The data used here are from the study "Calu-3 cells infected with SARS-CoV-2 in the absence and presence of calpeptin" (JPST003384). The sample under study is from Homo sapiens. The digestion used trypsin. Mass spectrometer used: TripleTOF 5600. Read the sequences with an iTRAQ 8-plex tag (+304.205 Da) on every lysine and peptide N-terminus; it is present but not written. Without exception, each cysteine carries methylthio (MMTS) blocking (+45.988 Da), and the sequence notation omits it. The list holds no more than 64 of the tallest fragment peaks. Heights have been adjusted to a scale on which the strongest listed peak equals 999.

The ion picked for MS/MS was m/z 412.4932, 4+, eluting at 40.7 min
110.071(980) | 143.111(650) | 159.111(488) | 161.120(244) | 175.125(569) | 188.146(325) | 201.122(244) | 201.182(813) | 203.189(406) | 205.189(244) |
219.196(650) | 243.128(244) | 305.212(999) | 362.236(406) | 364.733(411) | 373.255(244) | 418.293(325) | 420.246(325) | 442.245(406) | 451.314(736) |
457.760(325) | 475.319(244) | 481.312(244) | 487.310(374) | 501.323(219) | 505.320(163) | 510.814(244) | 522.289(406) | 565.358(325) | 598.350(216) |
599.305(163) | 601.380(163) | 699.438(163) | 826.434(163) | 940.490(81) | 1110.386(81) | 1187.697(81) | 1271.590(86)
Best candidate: LSVEADINGLRR
Match confidence: 99%
Mods: only the fixed ones | Elemental formula: C63[13C]7H123N22[15N]O22 | Calculated monoisotopic mass: 1645.9418 Da | Precursor mass error: +1.1 ppm | Share of listed intensity explained: 27% | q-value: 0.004 | Taxon: Homo sapiens | Precursor neutral mass: 1645.944 Da
Ions assigned: 305.212 = intact tag | 364.733 = y6^2 | 418.293 = b1 | 457.760 = y8^2 | 487.310 = b2-H2O | 501.323 = y4 | 505.320 = b2 | 522.289 = y9^2 | 598.350 = y5-NH3 | 826.434 = y7-NH3